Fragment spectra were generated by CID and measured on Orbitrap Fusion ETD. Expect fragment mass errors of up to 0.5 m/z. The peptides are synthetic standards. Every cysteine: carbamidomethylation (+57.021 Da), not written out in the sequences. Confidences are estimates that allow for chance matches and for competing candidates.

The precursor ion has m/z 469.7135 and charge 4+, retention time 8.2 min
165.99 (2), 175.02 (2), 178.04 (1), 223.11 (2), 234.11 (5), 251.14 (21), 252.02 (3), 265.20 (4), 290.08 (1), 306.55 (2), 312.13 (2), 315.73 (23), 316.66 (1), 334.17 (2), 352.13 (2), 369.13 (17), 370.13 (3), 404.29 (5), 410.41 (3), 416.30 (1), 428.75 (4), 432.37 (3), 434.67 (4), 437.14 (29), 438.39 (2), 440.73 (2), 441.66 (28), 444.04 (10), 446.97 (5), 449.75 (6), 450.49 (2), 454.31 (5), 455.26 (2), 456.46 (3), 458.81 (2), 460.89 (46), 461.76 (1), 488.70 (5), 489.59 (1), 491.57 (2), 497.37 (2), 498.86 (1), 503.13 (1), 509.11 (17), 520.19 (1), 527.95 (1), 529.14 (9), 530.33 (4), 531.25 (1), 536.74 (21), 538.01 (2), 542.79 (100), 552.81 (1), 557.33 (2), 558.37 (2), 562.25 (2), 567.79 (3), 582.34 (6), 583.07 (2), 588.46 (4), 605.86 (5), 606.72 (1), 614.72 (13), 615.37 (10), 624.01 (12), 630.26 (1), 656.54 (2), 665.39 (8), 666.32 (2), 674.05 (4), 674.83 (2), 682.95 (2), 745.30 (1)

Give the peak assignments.
175.02	y1
369.13	y3
529.14	y4
315.73	y5++
488.70	y8++
605.86	y10++
509.11	y13+++
542.79	y14+++
251.14	b2
624.01	b11++
441.66	b8-H2O++
614.72	b11-H2O++
665.39	b12-H2O++
370.13	y3 isotope
530.33	y4 isotope

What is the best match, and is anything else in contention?
IHTGEKPHACDTCGHR - confident